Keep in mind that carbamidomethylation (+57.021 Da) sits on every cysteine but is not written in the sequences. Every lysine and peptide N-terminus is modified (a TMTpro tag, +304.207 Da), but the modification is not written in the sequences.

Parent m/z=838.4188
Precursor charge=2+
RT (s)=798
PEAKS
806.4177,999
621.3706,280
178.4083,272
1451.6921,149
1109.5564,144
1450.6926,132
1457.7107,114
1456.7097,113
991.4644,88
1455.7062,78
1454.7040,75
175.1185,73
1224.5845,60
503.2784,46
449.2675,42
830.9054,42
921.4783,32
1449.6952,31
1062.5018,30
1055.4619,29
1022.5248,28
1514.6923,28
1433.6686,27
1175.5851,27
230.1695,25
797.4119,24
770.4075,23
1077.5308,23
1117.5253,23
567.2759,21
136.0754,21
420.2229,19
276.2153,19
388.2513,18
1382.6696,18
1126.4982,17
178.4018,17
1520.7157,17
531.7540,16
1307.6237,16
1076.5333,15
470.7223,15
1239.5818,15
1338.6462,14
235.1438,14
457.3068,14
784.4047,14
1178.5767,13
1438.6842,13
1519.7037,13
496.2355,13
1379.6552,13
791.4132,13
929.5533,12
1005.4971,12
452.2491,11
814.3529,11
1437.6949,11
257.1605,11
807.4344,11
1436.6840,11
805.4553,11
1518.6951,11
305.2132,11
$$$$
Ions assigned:
  136.0754 immonium Y
  175.1185 y1
  257.1605 y2-NH3
  305.2132 intact tag
  420.2229 y3-NH3
  452.2491 b1
  503.2784 b2-CH4SO
  567.2759 b2
  621.3706 y5
  806.4177 precursor-CH4SO++
  807.4344 y7
  921.4783 y8
  991.4644 b7-CH4SO
  1005.4971 y9-NH3
  1022.5248 y9
  1055.4619 b7
  1062.5018 b8-CH4SO
  1109.5564 y10
  1126.4982 b8
  1175.5851 b9-CH4SO
  1224.5845 y11
  1239.5818 b9
  1338.6462 b10-CH4SO
Peptide: M(ox)DSTNADALYVR [confident]
Calculated monoisotopic mass: 1674.8208 Da | Intensity explained: 56% | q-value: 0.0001 | Protein match: DnaJ homolog subfamily C member 7 (DNAJC7, Q99615) | Precursor neutral mass: 1674.823 Da | Order not shown by the fragments: A6-D7, Y10-V11

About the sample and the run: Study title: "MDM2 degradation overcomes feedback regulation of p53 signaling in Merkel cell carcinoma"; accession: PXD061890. The sample material stems from Homo sapiens. Digestion enzyme: trypsin. Acquisition details: instrument Orbitrap Fusion Lumos, fragmentation HCD.